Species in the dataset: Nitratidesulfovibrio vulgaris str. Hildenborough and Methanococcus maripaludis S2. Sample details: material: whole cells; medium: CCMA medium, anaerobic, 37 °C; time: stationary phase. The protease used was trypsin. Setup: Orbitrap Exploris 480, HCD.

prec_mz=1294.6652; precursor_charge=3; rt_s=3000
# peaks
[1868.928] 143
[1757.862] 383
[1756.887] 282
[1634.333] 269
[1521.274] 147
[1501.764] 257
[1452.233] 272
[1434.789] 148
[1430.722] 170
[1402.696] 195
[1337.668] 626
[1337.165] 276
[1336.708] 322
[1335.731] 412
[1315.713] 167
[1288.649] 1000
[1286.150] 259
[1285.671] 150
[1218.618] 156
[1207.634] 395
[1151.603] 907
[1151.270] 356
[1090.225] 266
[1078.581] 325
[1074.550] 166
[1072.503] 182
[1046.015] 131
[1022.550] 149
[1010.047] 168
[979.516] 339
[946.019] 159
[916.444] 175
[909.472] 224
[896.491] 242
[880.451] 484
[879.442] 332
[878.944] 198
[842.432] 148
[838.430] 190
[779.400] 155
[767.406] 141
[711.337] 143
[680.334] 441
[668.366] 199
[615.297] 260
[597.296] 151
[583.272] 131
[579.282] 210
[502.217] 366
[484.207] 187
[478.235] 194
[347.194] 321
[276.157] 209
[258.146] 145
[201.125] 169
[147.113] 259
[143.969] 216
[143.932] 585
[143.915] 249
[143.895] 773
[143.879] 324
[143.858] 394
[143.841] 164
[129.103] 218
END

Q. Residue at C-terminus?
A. K, that is, lysine.

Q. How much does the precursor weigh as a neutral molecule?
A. 3880.974 Da, calculated as (m/z − 1.00728) × 3.

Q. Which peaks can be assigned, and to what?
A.
y(1)-H2O: 129.10
y(1): 147.11
a(2): 201.13
y(2)-H2O: 258.15
y(2): 276.16
y(3): 347.19
y(4): 478.24
b(5)-H2O: 484.21
b(5): 502.22
y(5): 579.28
b(6)-H2O: 597.30
b(6): 615.30
y(12)++: 668.37
y(6): 680.33
b(8)-H2O: 711.34
y(7): 779.40
b(9): 842.43
y(8): 880.45
y(16)++: 896.49
y(17)++: 946.02
y(9): 979.52
y(18)++: 1010.05
b(20)++: 1046.02
y(10): 1078.58
y(11): 1207.63
y(34)+++: 1218.62
p-H2O+++: 1288.65
y(12): 1335.73
b(26)++: 1402.70
y(13): 1434.79
b(27)++: 1452.23
b(28)++: 1501.76
y(30)++: 1634.33

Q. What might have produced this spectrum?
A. EVSDAIGGIQSGTRESFEQVQQTVKEVVTVTTMAEK, 99%